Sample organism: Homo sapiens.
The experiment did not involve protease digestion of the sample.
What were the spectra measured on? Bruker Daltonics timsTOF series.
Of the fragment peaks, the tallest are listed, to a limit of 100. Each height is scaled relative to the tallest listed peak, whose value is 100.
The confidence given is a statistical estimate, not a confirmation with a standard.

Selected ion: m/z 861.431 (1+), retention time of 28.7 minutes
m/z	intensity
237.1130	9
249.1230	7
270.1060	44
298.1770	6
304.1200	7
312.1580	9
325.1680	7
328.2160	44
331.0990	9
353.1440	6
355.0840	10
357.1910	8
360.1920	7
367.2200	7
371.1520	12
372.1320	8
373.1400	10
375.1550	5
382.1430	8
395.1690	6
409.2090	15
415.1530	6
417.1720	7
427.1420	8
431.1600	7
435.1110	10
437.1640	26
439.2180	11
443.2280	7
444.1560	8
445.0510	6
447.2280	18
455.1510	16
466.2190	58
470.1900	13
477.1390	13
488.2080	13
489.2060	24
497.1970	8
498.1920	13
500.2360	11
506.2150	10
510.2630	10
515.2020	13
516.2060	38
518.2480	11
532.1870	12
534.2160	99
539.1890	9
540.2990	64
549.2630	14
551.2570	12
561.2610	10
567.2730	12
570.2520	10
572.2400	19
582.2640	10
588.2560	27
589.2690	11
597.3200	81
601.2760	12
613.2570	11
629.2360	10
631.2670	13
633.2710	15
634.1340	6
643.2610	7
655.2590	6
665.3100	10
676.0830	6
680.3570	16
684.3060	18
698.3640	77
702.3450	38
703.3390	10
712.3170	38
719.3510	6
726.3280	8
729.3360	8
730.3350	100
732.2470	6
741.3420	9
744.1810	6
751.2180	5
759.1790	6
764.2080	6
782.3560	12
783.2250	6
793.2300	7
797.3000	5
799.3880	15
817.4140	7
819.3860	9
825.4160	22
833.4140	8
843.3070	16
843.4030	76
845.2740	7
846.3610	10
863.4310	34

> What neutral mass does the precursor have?
A neutral mass of 860.424 Da follows from (m/z − 1.00728) × 1.

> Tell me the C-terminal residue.
Residue: leucine or isoleucine (L/I).

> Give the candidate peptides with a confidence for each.
YTGPDPVL
Estimated confidence: near certain, 99%

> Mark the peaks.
{"540.2990": "y5", "597.3200": "y6", "698.3640": "y7", "534.2160": "b5", "631.2670": "b6", "730.3350": "b7", "680.3570": "y7-H2O", "516.2060": "b5-H2O", "613.2570": "b6-H2O", "506.2150": "a5", "702.3450": "a7", "270.1060": "internal GPD", "312.1580": "internal DPV", "371.1520": "internal TGPD", "409.2090": "internal PDPV", "703.3390": "a7 isotope"}

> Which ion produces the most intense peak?
m/z 730.3350 is labelled b7, which refers to the first 7 residues (YTGPDPV), charge 1+.

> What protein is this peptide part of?
Cadherin-11 (CDH11, P55287), residues 66 to 73.

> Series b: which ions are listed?
b5, b6 and b7.